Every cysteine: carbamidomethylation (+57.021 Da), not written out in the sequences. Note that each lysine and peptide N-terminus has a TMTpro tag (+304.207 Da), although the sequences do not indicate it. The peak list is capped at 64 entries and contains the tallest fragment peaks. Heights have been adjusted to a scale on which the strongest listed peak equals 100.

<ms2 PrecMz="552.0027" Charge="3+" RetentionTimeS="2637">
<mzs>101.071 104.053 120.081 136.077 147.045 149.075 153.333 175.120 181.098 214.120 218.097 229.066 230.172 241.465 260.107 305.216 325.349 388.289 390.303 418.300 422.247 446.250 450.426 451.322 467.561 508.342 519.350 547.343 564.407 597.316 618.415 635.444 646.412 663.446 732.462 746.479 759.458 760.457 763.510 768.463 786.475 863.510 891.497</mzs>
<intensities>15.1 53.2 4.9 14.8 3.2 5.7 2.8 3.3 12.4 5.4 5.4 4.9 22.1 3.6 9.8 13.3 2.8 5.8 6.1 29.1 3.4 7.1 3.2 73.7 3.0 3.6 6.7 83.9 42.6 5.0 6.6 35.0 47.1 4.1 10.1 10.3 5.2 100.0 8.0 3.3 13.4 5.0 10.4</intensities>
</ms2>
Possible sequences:
  LEVNMQALK (confidence 0.99)
Formula: C61[13C]14H130N14[15N]4O20S; Protein: Myosin-11 (Myh11, O08638); Position in protein: 1565-1573; Taxon: Mus musculus; Precursor neutral mass: 1652.986 Da; Order not shown by the fragments: none
Peak annotations: y1 +K (451.322), y2 +L (564.407), y3 +A (635.444), y4 +Q (763.510), b1 +L (418.300), b2 +E (547.343), b3 +V (646.412), b4 +N (760.457), b5 +M (891.497), y4-NH3 (746.479), a1 (390.303), a2 (519.350), a3 (618.415), a4 (732.462), int. VN (214.120), int. MQ (260.107), immonium Q (101.071), immonium M (104.053), whole tag (305.216)

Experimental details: The biological material was derived from Mus musculus. Sample conditions: material: medial prefrontal cortex. Protein cleavage by trypsin. Source instrument: Orbitrap Fusion Lumos.